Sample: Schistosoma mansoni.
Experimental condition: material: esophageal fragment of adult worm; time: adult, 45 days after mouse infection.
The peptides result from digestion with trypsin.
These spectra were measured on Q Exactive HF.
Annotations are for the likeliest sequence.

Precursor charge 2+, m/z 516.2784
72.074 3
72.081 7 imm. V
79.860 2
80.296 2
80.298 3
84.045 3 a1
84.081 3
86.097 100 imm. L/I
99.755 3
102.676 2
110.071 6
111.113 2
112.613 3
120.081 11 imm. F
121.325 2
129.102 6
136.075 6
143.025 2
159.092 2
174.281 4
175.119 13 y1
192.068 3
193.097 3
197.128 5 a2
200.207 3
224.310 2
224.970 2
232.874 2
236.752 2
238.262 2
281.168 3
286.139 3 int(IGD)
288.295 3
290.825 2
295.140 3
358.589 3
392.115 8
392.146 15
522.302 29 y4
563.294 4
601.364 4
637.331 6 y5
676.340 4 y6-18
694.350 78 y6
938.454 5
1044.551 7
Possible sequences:
1. (pyro)-QIIGDTFVR | 95%
Mods: cyclisation to pyroglutamate on the N-terminus
Elemental formula: C47H74N12O14
Precursor error: -2.4 ppm
Bond coverage: 4 of 8
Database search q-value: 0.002
Protein: GMP synthase (glutamine-hydrolyzing) (G4M0Y0)
Protein positions: 382-390
Order taken from the database: Q1-I3, T6-V8